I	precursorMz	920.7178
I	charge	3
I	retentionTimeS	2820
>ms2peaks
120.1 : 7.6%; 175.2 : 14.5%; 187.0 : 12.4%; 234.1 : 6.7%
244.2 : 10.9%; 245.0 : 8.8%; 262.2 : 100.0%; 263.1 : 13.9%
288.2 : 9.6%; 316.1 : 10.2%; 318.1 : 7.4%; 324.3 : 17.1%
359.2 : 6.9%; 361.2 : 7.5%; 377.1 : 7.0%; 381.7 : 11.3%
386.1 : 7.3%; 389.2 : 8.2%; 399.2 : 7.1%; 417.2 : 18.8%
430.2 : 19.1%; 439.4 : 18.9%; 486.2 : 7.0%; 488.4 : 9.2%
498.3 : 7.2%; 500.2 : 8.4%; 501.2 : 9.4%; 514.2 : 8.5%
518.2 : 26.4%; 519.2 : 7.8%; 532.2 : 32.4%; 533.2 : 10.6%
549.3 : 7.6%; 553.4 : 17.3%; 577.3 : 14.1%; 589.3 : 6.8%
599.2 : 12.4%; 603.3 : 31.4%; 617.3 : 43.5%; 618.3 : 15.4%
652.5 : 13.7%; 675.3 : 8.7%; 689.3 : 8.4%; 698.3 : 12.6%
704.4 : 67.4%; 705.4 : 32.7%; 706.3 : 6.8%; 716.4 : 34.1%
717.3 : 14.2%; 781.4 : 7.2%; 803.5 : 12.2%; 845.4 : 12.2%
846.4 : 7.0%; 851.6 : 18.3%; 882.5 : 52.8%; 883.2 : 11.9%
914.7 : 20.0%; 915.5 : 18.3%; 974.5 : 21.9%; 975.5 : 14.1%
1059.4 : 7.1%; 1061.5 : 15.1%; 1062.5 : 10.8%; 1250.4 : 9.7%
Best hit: DYTYSSARDYEAAGAFDDDRNDSR
Confidence: fairly confident
Mods: none
Theoretical neutral mass: 2759.1332 Da
Cleavages seen: 8 of 23
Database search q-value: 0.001
Peaks accounted for:
  120.1 imm F
  175.2 y1
  244.2 y2-H2O
  262.2 y2
  324.3 y5++
  377.1 y3
  381.7 y6++
  439.4 y7++
  689.3 a6
  851.6 y15++
  882.5 y23+++
  1059.4 b9
  1250.4 b22++ or y11-NH3

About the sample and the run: The study's record names Rhizobium sp. Leaf68 and Sphingomonas sp. Leaf257. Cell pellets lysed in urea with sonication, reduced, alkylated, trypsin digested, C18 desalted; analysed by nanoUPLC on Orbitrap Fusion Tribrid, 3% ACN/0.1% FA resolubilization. Peptides were generated by digestion with trypsin. Instrument used: Orbitrap Fusion. Fragmentation used: HCD. The fragment scans are low resolution (about ±0.5 m/z).